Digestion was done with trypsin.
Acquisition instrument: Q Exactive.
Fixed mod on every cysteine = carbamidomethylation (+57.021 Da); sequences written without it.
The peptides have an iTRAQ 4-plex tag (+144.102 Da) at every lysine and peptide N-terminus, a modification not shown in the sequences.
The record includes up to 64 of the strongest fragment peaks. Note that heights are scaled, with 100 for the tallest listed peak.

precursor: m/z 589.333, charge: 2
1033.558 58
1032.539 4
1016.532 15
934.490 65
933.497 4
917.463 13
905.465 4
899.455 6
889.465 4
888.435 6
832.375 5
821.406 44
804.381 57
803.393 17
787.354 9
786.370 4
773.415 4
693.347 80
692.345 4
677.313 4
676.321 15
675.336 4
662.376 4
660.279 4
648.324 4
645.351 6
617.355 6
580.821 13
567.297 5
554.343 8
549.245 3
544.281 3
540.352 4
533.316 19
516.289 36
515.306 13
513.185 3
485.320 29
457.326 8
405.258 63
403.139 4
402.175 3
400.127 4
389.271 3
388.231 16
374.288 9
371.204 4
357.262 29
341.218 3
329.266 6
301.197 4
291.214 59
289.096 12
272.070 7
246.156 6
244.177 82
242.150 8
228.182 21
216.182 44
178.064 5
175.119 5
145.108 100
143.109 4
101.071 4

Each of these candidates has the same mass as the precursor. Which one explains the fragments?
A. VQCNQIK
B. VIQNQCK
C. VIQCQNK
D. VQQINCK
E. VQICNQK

C
Looking at matched b and y ions, we get 3 for A, 7 for B, 11 for C, 3 for D and 7 for E.

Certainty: near certain, 99%
Interpreted peaks:
y1 +K	291.214
y2 +N	405.258
y3 +Q	533.316
y4 +C	693.347
y5 +Q	821.406
y6 +I	934.490
b1 +V	244.177
b2 +I	357.262
b3 +Q	485.320
b4 +C	645.351
b5 +Q	773.415
y2-NH3	388.231
y3-H2O	515.306
y3-NH3	516.289
y4-H2O	675.336
y4-NH3	676.321
y5-NH3	804.381
y6-NH3	917.463
a1	216.182
a2	329.266
a3	457.326
a4	617.355
precursor-NH3++	580.821
internal-IQ	242.150
internal-QC	289.096
internal-CQN	403.139
imm(Q)	101.071
whole tag	145.108